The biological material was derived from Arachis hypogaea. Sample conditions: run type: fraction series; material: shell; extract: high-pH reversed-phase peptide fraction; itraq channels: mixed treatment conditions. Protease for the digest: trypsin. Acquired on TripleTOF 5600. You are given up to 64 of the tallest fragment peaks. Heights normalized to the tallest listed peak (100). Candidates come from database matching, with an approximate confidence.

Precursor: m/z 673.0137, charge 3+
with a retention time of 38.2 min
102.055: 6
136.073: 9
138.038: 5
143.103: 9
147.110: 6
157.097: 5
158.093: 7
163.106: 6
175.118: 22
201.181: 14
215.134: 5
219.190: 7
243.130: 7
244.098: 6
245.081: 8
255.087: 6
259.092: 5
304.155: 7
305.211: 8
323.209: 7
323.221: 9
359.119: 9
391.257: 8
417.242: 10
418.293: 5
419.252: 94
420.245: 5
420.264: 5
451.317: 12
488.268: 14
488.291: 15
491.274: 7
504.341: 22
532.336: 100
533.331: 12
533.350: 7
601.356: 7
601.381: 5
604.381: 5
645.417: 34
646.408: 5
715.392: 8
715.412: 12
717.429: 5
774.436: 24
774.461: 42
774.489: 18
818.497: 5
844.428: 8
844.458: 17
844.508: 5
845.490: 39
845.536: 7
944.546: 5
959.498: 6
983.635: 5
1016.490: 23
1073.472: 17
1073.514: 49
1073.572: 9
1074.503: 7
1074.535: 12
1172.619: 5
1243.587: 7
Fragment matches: y1+ 175.118, y2+ 304.155, y3+ 417.242, y4+ 488.291, y5+ 601.356, y6+ 715.412, y7+ 844.458, y8+ 959.498, y9+ 1016.490, y10+ 1073.514, y11+ 1172.619, y12+ 1243.587, b1+ 419.252, b2+ 532.336, b3+ 645.417, b4+ 774.461, b5+ 845.490, b6+ 944.546, y1-NH3+ 158.093, a1+ 391.257, a2+ 504.341, int. VG 157.097, int. LE-CO 215.134, int. LE 243.130, int. DEN 359.119, imm(E) 102.055, tag ion 305.211, b2+ M+1 533.331, y10+ M+1 1074.503
Ranked matches:
1. (+304.21)-NILEAVGGDENLALER (high)
Precursor error: -29.8 ppm
Bonds covered: 15 of 15
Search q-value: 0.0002
Observed mass: 2016.019 Da
Stretches of unproven order: none